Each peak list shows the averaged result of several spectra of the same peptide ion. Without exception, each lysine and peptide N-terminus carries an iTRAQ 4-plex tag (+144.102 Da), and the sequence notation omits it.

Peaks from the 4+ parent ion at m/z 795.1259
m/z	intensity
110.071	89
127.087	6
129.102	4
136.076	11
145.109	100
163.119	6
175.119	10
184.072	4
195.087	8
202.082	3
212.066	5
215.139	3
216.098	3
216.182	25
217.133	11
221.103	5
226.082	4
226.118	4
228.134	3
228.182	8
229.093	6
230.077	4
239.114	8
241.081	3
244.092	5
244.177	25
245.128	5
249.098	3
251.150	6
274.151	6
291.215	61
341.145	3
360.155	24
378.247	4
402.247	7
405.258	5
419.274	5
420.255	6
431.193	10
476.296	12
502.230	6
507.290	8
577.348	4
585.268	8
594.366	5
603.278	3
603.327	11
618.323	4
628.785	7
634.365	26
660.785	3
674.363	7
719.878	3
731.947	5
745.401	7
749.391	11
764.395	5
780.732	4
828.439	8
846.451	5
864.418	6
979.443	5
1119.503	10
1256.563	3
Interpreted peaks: tag ion at 145.109, immonium H at 110.071, y1 at 291.215, y5 at 634.365, b1 at 244.177, a1 at 216.182, internal PFD at 360.155, y3 at 476.296, b4 at 603.327, y6 at 749.391, internal PF-CO at 217.133, internal PFDA at 431.193, y10-CH4SO at 1119.503, b7-H2O at 828.439, internal HG at 195.087, internal HT at 239.114, y2-NH3 at 402.247, y11-CH4SO(2+) at 628.785, b6 at 745.401, b5 at 674.363, y7 at 864.418, internal LH at 251.150, internal PFDAA at 502.230, internal HT-H2O at 221.103, internal PF at 245.128, b7 at 846.451, y8 at 979.443, y2 at 419.274, y4 at 577.348, y11(2+) at 660.785, internal GTG at 216.098, internal TL at 215.139, y11-CH4SO at 1256.563, internal PFDAAT at 603.278, b13-H2O(2+) at 719.878
Best match: VPFDAATLHTSTAMAAQHGM(+15.99)DDDGTGQK
Match confidence: 80%
Other candidates: VPFDAATLHTSTAM(+15.99)AAQHGMDDDGTGQK (15%)
Too few site-determining ions to place the modification firmly.

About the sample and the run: The biological source of the sample is Plasmodium falciparum. Fragmentation = HCD.